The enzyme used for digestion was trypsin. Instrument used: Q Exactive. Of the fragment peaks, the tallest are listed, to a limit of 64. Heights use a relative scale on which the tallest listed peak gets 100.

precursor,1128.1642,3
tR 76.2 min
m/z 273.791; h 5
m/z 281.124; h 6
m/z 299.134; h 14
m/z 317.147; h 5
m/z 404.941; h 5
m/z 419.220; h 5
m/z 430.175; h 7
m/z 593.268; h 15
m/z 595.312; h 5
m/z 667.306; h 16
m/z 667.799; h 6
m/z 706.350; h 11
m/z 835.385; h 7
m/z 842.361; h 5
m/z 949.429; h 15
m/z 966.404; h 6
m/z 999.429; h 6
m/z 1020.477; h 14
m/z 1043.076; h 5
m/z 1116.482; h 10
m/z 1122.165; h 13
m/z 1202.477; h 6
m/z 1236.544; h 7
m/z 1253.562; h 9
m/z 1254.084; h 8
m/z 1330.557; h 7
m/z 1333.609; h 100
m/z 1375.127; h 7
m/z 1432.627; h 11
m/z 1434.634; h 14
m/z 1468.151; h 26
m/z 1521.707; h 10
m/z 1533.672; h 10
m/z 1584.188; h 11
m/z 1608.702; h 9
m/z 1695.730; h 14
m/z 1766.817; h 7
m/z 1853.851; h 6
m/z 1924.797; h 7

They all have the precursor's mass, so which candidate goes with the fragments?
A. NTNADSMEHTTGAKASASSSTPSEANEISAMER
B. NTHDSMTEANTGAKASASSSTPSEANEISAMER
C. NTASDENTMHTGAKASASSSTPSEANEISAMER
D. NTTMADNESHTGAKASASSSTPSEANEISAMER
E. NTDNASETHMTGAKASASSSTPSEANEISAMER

Candidate D.

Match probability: 99%
Peak annotations:
1333.609 → y12
1468.151 → y29²⁺
667.306 → y12²⁺
593.268 → y5
949.429 → y8
1020.477 → y9
1695.730 → y16
299.134 → b3-H2O
1434.634 → y13
1122.165 → precursor-H2O³⁺
1432.627 → y28²⁺
1584.188 → y31²⁺
706.350 → y6
1533.672 → y30²⁺
1521.707 → y14
1253.562 → y25²⁺
1608.702 → y15
1236.544 → y11
1766.817 → y17
430.175 → b4-H2O
1330.557 → b13
1375.127 → y27²⁺
835.385 → y7
1202.477 → b11
1853.851 → y18
966.404 → b20-NH3²⁺
317.147 → b3